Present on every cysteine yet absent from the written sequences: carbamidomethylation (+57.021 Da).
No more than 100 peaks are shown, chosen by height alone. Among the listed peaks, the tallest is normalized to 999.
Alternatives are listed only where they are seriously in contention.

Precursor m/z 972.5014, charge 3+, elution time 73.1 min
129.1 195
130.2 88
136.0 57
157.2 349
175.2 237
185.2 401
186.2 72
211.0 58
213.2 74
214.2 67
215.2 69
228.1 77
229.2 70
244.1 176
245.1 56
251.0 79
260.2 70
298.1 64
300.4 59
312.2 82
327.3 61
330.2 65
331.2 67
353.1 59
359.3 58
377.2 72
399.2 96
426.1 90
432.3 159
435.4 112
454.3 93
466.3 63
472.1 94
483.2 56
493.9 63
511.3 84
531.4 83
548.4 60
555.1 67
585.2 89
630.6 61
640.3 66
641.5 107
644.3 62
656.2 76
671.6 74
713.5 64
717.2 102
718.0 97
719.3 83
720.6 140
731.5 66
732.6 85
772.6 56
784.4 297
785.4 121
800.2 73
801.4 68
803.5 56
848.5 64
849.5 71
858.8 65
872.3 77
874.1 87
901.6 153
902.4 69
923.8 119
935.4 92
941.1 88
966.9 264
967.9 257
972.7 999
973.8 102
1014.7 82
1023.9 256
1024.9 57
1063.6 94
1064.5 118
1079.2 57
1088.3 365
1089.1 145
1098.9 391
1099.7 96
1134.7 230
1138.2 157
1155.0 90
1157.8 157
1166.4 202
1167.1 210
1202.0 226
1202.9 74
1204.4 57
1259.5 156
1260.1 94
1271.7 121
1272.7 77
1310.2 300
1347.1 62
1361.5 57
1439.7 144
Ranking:
  AILTDAGVEISYDKPAHAQSAAAAEFLR: 99%
Mods: none; Chemical formula: C129H203N35O42; Theoretical neutral mass: 2914.4825 Da; Precursor error: -0.0 ppm; Bond coverage: 17 of 27; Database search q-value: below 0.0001; Source protein: Acyl-CoA dehydrogenase (fadE23, I7G5N6); Residues: 280-307; Neutral mass: 2914.482 Da; Order taken from the database: A1-I2, G7-V8, I10-S11, Y12-D13, P15-A16, A21-E25, F26-L27
Assigned peaks: 175.2 (y1); 435.4 (y3); 848.5 (y8); 935.4 (y9); 1063.6 (y10); 1134.7 (y11); 1271.7 (y12); 1439.7 (y14); 720.6 (y14 2+); 784.4 (y15 2+); 923.8 (y17 2+); 1023.9 (y19 2+); 1088.3 (y20 2+); 1166.4 (y22 2+); 1202.0 (y23 2+); 1259.5 (y24 2+); 185.2 (b2); 298.1 (b3); 399.2 (b4); 585.2 (b6); 157.2 (a2 or y1-H2O); 136.0 (immonium Y); 1272.7 (y12 13C)

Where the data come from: The sample was prepared from Mycolicibacterium smegmatis. Recorded for this sample: material: whole cells; medium: Middlebrook 7H9; time: mid-exponential phase (OD600 0.8); genotype: wild type. Enzyme: trypsin. Spectra from Orbitrap Fusion. Fragment m/z values are accurate only to about 0.5.